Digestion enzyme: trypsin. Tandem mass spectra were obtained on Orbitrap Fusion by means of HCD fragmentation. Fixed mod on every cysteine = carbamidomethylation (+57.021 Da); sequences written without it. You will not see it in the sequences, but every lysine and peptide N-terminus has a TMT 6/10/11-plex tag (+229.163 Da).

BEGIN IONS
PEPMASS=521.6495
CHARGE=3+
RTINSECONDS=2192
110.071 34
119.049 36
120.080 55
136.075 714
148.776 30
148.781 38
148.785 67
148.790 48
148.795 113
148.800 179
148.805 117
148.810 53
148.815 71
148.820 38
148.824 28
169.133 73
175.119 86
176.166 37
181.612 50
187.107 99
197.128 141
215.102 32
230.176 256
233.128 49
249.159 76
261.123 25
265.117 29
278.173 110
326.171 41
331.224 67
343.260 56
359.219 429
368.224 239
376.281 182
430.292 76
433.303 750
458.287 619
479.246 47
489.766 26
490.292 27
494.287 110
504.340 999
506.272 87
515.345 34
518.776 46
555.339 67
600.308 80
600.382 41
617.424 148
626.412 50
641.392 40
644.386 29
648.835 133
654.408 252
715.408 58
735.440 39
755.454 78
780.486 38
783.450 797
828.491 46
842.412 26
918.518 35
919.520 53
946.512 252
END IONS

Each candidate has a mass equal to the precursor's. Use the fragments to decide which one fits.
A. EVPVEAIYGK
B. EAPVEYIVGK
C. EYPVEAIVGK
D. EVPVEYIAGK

Option D, EVPVEYIAGK.

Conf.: 99%
Annotated peaks:
- Imm-Y, 136.075
- a1, 331.224
- b1, 359.219
- y1, 376.281
- a2, 430.292
- y2, 433.303
- b2, 458.287
- y3, 504.340
- b3, 555.339
- y4, 617.424
- a4, 626.412
- b4, 654.408
- a5, 755.454
- y5, 780.486
- b5, 783.450
- a6, 918.518
- b6, 946.512